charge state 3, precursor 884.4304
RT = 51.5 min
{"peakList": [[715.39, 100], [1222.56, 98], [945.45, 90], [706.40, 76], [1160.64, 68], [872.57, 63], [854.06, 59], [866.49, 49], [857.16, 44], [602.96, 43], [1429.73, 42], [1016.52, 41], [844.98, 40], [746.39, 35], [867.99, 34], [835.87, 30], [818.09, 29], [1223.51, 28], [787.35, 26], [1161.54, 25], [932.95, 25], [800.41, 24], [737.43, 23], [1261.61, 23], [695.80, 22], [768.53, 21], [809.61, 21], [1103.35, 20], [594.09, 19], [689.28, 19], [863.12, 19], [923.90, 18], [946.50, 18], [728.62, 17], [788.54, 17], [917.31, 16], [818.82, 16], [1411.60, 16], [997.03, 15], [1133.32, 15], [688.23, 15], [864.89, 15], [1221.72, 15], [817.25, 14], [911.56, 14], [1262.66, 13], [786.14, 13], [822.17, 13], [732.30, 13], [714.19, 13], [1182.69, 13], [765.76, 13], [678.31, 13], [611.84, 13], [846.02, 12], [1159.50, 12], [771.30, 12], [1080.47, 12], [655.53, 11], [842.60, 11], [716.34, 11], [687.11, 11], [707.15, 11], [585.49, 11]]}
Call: NNDK(tmt)TDTGM(ox)PATGSAGTQEELLR (prob. 99%)
Mods: a TMT 6/10/11-plex tag on K4 and oxidation on M9 | Chemical formula: C104[13C]4H180N31[15N]O43S | Backbone bonds with an ion: 9 of 22 | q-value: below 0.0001 | From protein: [F-actin]-monooxygenase MICAL1 (MICAL1, Q8TDZ2) | Taxon: Homo sapiens | Order not fixed by the main ion series: N1-D6, T7-M9, P10-A11, G13-S14, G16-T17, E19-L21, L22-R23
Assigned peaks:
* 611.84 = b9++
* 695.80 = b11++
* 715.39 = y14++
* 737.43 = b12-H2O++
* 746.39 = b12++
* 787.35 = y6
* 788.54 = y6 isotope
* 818.82 = b14++
* 844.98 = b15-H2O++
* 854.06 = b15++
* 867.99 = y17++
* 923.90 = b17-H2O++
* 932.95 = b17++
* 945.45 = y8
* 946.50 = y8 isotope
* 997.03 = b18++
* 1016.52 = y9
* 1160.64 = y11
* 1161.54 = y11 isotope
* 1182.69 = b21++
* 1222.56 = b9
* 1223.51 = b9 isotope
* 1261.61 = y12
* 1262.66 = y12 isotope
* 1429.73 = y14

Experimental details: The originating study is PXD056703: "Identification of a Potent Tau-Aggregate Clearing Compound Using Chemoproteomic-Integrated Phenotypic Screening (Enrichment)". Sample from Homo sapiens. Recorded for this sample: strain: SH-SY5Y; material: cell lysate; extract: streptavidin enrichment of probe-labelled proteins. Peptides were generated by digestion with trypsin. Precursors were fragmented using CID; instrument: Orbitrap Fusion Lumos. Fragment tolerance: 0.5 m/z.